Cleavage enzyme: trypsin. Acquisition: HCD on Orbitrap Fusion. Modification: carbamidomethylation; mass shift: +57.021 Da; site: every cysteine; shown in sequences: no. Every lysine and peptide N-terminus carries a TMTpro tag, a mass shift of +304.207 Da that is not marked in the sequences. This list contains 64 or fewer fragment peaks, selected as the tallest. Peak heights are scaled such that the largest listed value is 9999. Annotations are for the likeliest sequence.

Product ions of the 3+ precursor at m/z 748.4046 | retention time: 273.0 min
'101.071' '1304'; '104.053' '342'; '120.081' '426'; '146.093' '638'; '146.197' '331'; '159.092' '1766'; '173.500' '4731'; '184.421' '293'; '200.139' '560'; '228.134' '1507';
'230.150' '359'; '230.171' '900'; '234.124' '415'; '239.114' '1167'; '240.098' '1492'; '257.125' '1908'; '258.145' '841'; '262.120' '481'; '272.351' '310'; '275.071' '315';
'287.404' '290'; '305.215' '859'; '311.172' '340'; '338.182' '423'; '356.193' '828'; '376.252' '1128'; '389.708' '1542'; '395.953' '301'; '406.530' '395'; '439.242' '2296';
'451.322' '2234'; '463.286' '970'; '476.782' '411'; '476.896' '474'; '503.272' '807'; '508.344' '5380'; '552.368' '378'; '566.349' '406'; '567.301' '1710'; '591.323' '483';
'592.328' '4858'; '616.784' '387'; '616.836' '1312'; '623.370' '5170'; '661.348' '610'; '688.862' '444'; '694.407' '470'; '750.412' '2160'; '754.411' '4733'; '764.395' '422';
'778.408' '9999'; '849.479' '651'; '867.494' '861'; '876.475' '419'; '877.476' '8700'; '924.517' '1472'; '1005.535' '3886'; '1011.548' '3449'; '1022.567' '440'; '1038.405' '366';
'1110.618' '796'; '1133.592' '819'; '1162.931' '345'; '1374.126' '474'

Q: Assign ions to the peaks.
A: 101.07 = imm(Q); 104.05 = imm(M); 159.09 = imm(W); 200.14 = internal VQ-CO; 228.13 = internal VQ; 257.13 = internal QQ; 258.15 = internal SGL; 305.22 = cleaved tag; 356.19 = internal VQQ; 376.25 = b1; 451.32 = y1; 463.29 = b2; 508.34 = y2; 592.33 = b3; 623.37 = y3; 750.41 = a4; 754.41 = y4; 778.41 = b4; 849.48 = y5-H2O; 867.49 = y5; 877.48 = b5; 924.52 = y6; 1005.54 = b6; 1011.55 = y7; 1110.62 = y8; 1133.59 = b7

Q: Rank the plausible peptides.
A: ASEWVQQVSGLMDGK (prob. 99%)

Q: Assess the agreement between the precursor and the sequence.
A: Theoretical m/z 748.4044; mass error +0.3 ppm.